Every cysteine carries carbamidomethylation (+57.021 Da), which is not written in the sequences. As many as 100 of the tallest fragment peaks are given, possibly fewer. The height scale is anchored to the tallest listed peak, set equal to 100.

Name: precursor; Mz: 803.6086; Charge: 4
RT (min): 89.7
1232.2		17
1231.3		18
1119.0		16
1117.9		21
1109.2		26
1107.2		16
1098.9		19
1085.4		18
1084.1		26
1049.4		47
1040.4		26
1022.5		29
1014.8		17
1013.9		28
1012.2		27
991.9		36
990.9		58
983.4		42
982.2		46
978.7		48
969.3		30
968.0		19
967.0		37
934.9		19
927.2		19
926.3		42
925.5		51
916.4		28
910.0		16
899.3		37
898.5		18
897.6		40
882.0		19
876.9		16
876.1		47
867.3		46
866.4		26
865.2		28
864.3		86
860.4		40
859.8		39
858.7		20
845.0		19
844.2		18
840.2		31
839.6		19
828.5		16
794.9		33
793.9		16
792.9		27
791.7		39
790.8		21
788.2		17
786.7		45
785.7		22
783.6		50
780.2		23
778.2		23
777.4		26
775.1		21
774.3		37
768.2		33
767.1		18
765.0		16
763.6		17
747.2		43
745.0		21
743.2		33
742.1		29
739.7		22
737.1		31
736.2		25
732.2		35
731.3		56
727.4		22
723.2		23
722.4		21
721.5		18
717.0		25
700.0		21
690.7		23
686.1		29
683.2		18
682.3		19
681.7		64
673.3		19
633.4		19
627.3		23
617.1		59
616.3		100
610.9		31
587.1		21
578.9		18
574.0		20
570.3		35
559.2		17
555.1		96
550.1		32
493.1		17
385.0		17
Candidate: DPTQQTAIDNFMVQELDGTQNEWGWCK 99%
Calculated mass: 3210.4023 Da | Precursor mass error: +0.9 ppm | Cleavages seen: 8 of 26
Peaks accounted for: 493.1 (y3); 550.1 (y4); 570.3 (b5); 731.3 (b13(2+)); 736.2 (y5); 859.8 (b15(2+)); 876.1 (y14(2+)); 916.4 (b16(2+) or y15-H2O(2+)); 925.5 (y15(2+)); 990.9 (y16(2+))

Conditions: Protein cleavage by trypsin. Acquired with CID fragmentation. Fragments were measured at unit resolution, so match them within 0.5 m/z.